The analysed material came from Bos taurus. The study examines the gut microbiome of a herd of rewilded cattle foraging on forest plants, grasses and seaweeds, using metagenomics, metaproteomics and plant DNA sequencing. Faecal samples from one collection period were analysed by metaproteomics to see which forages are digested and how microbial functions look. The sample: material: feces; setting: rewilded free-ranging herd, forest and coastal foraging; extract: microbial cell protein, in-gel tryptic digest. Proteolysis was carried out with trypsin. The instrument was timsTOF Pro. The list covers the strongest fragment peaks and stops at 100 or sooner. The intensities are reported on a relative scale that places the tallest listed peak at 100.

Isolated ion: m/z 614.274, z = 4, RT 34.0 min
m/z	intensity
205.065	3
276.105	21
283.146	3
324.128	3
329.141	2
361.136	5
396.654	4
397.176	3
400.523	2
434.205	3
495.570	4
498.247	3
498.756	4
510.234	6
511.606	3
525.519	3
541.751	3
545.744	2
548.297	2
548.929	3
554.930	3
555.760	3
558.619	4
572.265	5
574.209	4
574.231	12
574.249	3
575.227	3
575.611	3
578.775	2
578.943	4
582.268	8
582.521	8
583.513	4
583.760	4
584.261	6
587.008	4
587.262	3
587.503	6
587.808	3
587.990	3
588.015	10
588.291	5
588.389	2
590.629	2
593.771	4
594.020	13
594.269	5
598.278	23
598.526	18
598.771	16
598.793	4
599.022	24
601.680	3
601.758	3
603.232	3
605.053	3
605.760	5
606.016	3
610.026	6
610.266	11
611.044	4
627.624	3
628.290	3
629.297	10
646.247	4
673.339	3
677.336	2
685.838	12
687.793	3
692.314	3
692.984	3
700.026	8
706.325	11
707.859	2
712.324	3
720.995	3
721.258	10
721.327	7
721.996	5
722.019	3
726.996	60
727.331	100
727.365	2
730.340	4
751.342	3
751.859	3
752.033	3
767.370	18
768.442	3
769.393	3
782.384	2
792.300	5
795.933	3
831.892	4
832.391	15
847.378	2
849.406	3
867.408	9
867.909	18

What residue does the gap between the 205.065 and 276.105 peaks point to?
The distance between the peaks is 71.040, which fits the residue mass of alanine (A), 71.037.

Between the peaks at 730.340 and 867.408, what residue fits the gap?
Observed difference: 137.068. Matching residue: histidine (H). Residue mass: 137.059.

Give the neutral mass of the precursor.
2453.067 Da, where the mass equals 4 times (m/z − 1.00728).

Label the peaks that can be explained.
- 629.297: y6
- 730.340: y7
- 867.408: y8
- 434.205: y8(2+)
- 498.247: y9(2+)
- 555.760: y10(2+)
- 685.838: y12(2+)
- 767.370: y13(2+)
- 831.892: y14(2+)
- 554.930: y14(3+)
- 627.624: y16(3+)
- 726.996: y20(3+)
- 205.065: b2
- 276.105: b3
- 574.231: b7
- 721.258: b8
- 792.300: b9
- 712.324: y7-H2O
- 677.336: y12-NH3(2+)
- 510.234: b7-CH4SO
- 598.278: precursor-CH4SO(4+)
- 610.026: precursor-NH3(4+)
- 598.526: precursor-CH4SO(4+) isotope
- 727.331: y20(3+) isotope

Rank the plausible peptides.
M[Oxidation]GAPGSGM[Oxidation]AEYLFDKHTLGHSES
Estimated confidence: 0.99

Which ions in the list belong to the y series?
y6, y7, y8, y9, y10, y12, y13, y14, y16 and y20.

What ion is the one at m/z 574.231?
The annotation at m/z 574.231 is b7, which stands for the first 7 residues (MGAPGSG), charge 1+.